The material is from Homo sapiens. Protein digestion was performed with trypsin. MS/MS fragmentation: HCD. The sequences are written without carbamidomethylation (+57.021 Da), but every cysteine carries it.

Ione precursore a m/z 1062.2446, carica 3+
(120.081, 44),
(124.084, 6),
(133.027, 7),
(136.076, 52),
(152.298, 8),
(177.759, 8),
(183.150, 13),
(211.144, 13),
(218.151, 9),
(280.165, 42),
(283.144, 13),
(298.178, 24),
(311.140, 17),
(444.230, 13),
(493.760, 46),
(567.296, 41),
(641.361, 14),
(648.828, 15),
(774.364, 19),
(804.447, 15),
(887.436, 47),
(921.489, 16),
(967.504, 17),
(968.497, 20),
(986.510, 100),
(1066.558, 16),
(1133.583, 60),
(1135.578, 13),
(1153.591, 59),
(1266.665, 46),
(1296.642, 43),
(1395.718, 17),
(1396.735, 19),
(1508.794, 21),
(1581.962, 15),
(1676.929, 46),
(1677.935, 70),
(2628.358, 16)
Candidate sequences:
  IHSMASFLVFYVIPLSIISVYYYFIAK [0.99]
Elemental formula: C160H234N30O36S; Matched intensity: 90%; Source protein: Gastrin-releasing peptide receptor (GRPR, P30550); Precursor neutral mass: 3183.712 Da; Stretches of unproven order: I1-F7, P14-I17, Y23-I25, A26-K27
Peak identities:
- imm F, 120.08
- imm Y, 136.08
- int. IP-CO, 183.15
- int. IP, 211.14
- y(2), 218.15
- int. PLS-H2O, 280.17
- int. FY-CO, 283.14
- int. PLS, 298.18
- int. FY, 311.14
- b(8)++, 444.23
- b(9)++, 493.76
- b(10)++, 567.30
- y(5), 641.36
- b(11)++, 648.83
- b(7), 774.36
- b(8), 887.44
- y(7), 967.50
- b(9)-H2O, 968.50
- b(9), 986.51
- y(8), 1066.56
- b(10), 1133.58
- y(9)-H2O, 1135.58
- y(9), 1153.59
- y(10), 1266.67
- b(11), 1296.64
- b(12), 1395.72
- b(13), 1508.79
- y(14), 1676.93
- y(14) isotope, 1677.94